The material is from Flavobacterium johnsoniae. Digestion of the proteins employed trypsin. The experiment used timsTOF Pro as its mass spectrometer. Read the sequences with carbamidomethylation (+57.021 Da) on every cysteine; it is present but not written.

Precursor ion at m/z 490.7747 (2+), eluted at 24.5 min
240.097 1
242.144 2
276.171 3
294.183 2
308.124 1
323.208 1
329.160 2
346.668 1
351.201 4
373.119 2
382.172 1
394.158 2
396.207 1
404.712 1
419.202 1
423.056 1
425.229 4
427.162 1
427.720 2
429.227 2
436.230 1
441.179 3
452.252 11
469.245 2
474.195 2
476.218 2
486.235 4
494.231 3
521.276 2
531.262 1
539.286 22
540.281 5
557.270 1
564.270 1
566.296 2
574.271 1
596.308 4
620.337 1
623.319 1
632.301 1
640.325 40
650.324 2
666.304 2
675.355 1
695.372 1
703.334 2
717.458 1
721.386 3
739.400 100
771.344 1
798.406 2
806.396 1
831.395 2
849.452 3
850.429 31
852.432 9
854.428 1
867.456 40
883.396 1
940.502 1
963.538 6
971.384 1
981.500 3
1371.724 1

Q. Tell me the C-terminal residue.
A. Lysine, symbol K.

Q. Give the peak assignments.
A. {"276.171": "y2-H2O", "294.183": "y2", "323.208": "b3-H2O", "351.201": "y3", "425.229": "y8-H2O++", "452.252": "y4", "521.276": "y5-H2O", "539.286": "y5", "640.325": "y6", "721.386": "y7-H2O", "739.400": "y7", "849.452": "y8-H2O", "850.429": "y8-NH3", "867.456": "y8"}

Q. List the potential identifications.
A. IQVTSTGFK (confidence 99%)

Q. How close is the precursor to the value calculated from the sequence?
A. Since the calculated m/z is 490.7742, the error works out to +1.0 ppm.